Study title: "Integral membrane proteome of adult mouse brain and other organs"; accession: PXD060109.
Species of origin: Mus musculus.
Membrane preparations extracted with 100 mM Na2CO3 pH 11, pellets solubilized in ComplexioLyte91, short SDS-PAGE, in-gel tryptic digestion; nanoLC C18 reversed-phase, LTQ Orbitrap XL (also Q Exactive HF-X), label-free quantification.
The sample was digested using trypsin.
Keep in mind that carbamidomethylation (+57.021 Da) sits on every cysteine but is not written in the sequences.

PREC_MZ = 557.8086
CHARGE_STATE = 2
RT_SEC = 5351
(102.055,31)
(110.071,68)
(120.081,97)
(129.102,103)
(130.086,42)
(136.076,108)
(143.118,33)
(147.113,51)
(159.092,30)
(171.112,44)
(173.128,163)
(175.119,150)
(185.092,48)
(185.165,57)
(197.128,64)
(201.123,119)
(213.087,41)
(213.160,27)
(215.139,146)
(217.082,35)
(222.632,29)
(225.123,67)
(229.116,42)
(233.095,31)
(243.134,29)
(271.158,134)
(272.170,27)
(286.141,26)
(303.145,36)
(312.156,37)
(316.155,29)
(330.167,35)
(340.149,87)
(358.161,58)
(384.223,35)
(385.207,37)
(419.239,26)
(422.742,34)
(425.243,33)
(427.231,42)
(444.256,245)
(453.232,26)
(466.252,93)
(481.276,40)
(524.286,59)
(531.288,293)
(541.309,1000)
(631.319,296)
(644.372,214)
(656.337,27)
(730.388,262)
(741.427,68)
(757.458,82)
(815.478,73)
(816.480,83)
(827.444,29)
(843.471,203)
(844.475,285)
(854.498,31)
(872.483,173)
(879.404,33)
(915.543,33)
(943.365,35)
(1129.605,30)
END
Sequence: ELDLLSPTAR (confident, 99%)
Error: -0.3 ppm | Cleavages seen: 6 of 9 | Protein: Prominin-2 (Prom2, Q3UUY6) | Taxon: Mus musculus | Order taken from the database: E1-L2, P7-A9
Identified fragments:
ion	m/z
a1	102.055
y1	175.119
a2	215.139
b2-H2O	225.123
b2	243.134
int SPT	286.141
a3	330.167
b3-H2O	340.149
b3	358.161
y4-NH3	427.231
y4	444.256
b4-H2O	453.232
y5	531.288
y6	644.372
y7	757.458
y8	872.483